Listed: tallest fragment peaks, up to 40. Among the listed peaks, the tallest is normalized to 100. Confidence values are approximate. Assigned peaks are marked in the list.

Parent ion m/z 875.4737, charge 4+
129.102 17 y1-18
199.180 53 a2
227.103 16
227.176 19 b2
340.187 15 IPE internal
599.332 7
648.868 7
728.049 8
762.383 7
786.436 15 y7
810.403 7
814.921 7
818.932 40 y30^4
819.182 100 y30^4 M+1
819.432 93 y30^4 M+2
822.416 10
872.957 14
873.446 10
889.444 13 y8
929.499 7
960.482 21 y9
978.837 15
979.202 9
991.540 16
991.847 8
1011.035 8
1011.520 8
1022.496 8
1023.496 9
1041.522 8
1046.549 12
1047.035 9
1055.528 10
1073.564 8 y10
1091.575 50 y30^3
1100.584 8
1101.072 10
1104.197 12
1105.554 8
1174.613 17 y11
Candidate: IIPEILQWKGGQGEYKLGNTVTIACPDKELGK
Match confidence: tentative
Runners-up: -

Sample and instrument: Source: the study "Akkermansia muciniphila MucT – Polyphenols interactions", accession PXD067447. Sample organism: Akkermansia muciniphila ATCC BAA-835. Protein cleavage by trypsin. Fragmentation was carried out by HCD, with Orbitrap Exploris 480 as the instrument.